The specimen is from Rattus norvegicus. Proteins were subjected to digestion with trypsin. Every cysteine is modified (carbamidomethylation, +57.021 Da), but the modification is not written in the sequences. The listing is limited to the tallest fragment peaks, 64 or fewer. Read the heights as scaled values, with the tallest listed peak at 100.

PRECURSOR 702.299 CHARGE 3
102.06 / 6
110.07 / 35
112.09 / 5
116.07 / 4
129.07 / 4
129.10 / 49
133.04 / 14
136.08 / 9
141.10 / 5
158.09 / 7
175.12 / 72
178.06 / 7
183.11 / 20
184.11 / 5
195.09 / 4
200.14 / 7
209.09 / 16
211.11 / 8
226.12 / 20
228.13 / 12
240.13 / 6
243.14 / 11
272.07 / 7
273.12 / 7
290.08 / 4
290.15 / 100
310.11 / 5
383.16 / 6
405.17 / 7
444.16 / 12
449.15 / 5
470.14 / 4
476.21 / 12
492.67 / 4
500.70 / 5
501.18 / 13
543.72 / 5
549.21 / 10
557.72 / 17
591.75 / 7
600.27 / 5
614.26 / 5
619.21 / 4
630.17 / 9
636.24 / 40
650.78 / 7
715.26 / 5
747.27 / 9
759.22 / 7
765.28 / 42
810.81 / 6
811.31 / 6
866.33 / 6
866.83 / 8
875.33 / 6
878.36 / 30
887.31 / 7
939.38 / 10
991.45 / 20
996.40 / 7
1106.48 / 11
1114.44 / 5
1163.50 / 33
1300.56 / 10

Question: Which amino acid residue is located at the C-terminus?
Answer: R (arginine).

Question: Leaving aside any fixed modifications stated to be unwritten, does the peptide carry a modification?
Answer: Modifications to report: none.

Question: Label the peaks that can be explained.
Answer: 102.06 is Imm-E; 110.07 is Imm-H; 112.09 is Imm-R-NH3; 133.04 is Imm-C(cam); 158.09 is y1-NH3; 175.12 is y1; 195.09 is internal HG; 200.14 is a2; 211.11 is b2-NH3; 228.13 is b2; 243.14 is internal NK; 272.07 is internal EC-H2O; 273.12 is y2-NH3; 290.08 is internal EC; 290.15 is y2; 310.11 is internal HGD; 405.17 is y3; 470.14 is internal CHGD; 476.21 is y4; 549.21 is b9-NH3^2; 557.72 is b9^2; 614.26 is b10^2; 619.21 is y5-NH3; 636.24 is y5; 650.78 is y11^2; 747.27 is y6-H2O; 765.28 is y6; 810.81 is y13^2; 811.31 is y13^2 iso1; 866.33 is y14-H2O^2; 866.83 is y14-H2O^2 iso1; 875.33 is y14^2; 878.36 is y7; 939.38 is y15^2; 991.45 is y8; 996.40 is y16^2; 1106.48 is y9; 1114.44 is b9; 1163.50 is y10; 1300.56 is y11

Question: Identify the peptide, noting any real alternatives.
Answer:
1. INKECCHGDLLECADDR: firm, 99%

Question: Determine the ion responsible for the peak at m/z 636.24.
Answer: mz=636.24; ion=y5; description=the last 5 residues (CADDR), charge 1+